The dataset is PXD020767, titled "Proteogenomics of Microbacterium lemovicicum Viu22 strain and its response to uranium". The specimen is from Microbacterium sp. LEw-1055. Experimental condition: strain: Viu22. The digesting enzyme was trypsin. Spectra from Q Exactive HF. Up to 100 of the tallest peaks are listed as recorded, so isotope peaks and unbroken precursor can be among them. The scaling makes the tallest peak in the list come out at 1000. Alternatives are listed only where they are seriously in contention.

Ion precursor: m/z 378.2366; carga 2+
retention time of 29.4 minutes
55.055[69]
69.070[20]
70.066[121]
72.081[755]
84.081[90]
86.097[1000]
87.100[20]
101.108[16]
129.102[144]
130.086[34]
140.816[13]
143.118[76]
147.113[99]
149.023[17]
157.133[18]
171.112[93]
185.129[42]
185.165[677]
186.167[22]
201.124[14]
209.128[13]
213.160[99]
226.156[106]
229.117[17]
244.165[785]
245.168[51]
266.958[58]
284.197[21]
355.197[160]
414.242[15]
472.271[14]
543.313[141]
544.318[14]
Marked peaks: 70.066 [immonium P] | 72.081 [immonium V] | 84.081 [immonium K-NH3] | 86.097 [immonium L/I] | 87.100 [immonium L/I isotope] | 101.108 [immonium K] | 129.102 [y1-H2O] | 130.086 [y1-NH3] | 143.118 [internal AV-CO] | 147.113 [y1] | 157.133 [internal IA-CO] | 171.112 [internal AV] | 185.129 [internal IA] | 185.165 [a2] | 186.167 [a2 isotope] | 201.124 [internal VE-CO] | 213.160 [b2] | 226.156 [y2-H2O] | 229.117 [internal VE] | 244.165 [y2] | 245.168 [y2 isotope] | 284.197 [b3] | 355.197 [y3-H2O] | 472.271 [y4] | 543.313 [y5] | 544.318 [y5 isotope]
Hits:
1. VIAVEPK (0.95)
Mass error: -0.3 ppm
Matched intensity: 96%
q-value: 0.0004
Source protein: Cysteine synthase A (cysK, A0ACD4B229)
Location: 200-206
Measured neutral mass: 754.459 Da